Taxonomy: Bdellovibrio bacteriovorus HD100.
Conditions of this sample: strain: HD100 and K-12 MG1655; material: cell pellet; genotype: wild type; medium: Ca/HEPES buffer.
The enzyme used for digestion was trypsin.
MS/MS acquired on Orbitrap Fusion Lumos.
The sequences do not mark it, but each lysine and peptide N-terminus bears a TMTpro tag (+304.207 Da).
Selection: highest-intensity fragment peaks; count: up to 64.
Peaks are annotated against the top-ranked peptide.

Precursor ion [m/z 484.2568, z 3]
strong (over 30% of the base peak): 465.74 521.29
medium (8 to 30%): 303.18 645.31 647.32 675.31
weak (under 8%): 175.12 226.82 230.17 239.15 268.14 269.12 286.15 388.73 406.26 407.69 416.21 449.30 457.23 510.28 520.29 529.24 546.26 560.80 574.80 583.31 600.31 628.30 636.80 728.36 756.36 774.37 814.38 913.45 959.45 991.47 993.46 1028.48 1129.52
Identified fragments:
175.12	y1 +R
303.18	y2 +Q
546.26	y4 +NE
675.31	y5 +E
416.21	y6(2+) +R
465.74	y7(2+) +V
406.26	b1 +T
521.29	b2 +D
388.73	b4(2+) +VR
510.28	b6(2+) +EN
574.80	b7(2+) +E
286.15	y2-NH3
529.24	y4-NH3
814.38	y6-NH3
407.69	y6-NH3(2+)
913.45	y7-NH3
457.23	y7-NH3(2+)
1028.48	y8-NH3
Candidate: TDVRENEQR, probability 0.99
PTMs: only the fixed ones
Chemical formula: C52[13C]7H100N18[15N]2O22
Monoisotopic mass: 1449.7497 Da
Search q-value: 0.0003
Protein match: Uncharacterized protein (Bd0635, Q6MQ49)
Precursor neutral mass: 1449.749 Da